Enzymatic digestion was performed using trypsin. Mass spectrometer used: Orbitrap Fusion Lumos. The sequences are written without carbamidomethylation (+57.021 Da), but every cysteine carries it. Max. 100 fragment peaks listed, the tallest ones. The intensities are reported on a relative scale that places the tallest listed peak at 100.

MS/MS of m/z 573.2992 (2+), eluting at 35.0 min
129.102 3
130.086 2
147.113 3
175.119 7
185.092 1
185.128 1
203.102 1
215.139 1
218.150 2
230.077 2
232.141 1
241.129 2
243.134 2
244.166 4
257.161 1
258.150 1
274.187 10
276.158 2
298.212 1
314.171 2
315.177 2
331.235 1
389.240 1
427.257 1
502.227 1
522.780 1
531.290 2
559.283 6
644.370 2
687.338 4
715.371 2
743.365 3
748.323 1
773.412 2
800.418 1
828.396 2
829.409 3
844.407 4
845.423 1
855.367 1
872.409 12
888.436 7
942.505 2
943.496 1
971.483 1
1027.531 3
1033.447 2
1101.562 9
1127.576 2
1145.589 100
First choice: TRDEIQEVR
Estimated probability: 99%
Competing matches: n/a
PTMs: none; Formula: C46H80N16O18; Error: +0.2 ppm; Matched intensity: 69%; Bond coverage: 8 of 8; Residues whose order the peaks leave open: none
Interpreted peaks:
175.119 → y1
241.129 → b2-NH3
257.161 → y2-NH3
274.187 → y2
314.171 → y5-NH3++
502.227 → b4
522.780 → y8++
531.290 → y4
644.370 → y5
715.371 → a6
743.365 → b6
773.412 → y6
872.409 → b7
888.436 → y7
971.483 → b8
1027.531 → y8-NH3
1145.589 → p